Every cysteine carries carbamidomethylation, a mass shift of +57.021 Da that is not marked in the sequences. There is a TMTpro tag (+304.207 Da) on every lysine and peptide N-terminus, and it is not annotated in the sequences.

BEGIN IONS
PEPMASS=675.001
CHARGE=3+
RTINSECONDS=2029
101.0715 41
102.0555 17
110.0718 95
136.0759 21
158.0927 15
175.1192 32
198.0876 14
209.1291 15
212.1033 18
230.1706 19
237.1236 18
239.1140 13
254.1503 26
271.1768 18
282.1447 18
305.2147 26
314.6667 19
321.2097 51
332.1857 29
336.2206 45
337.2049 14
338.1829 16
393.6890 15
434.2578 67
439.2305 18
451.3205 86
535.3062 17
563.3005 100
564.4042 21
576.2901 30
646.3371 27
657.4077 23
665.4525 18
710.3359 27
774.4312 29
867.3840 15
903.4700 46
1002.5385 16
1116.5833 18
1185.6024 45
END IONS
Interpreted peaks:
Q immonium 101.0715
E immonium 102.0555
H immonium 110.0718
Y immonium 136.0759
y1-NH3 158.0927
y1 175.1192
QS[-18.0106] internal 198.0876
HT internal 239.1140
whole tag 305.2147
y2 338.1829
b1 434.2578
y3 439.2305
a2 535.3062
b2 563.3005
y4 576.2901
b3-CH4SO 646.3371
b3 710.3359
y6 774.4312
y7 903.4700
y8 1002.5385
y9 1116.5833
y10 1185.6024
Call: EEM[+15.9949]QS[-18.0106]NVEVVHTYR
Probability correct: 90%
Other candidates: n/a
Modified residues: oxidation on M3 and dehydration on S5 | Formula: C80[13C]7H136N22[15N]2O29S | Calculated mass: 2021.9801 Da | Backbone bonds with an ion: 12 of 13 | Protein: Protein NDRG1 (NDRG1, Q92597) | Neutral mass: 2021.981 Da | Order not shown by the fragments: none

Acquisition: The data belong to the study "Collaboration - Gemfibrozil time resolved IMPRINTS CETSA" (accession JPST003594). The sample under study is from Homo sapiens. Time-resolved IMPRINTS-CETSA (thermal shift proteomics) study of PC3 prostate cancer cells treated with 1 mM gemfibrozil, to find proteins whose thermal stability changes over time after treatment. DMSO control and four treatment times (30 min, 2 h, 6 h, 12 h) in three biological replicates were TMT16-multiplexed per heating temperature and fractionated before LC-MS. Recorded for this sample: strain: PC3; fraction: 18. Proteolysis: trypsin. Mass spectrometer Q Exactive, fragmentation HCD.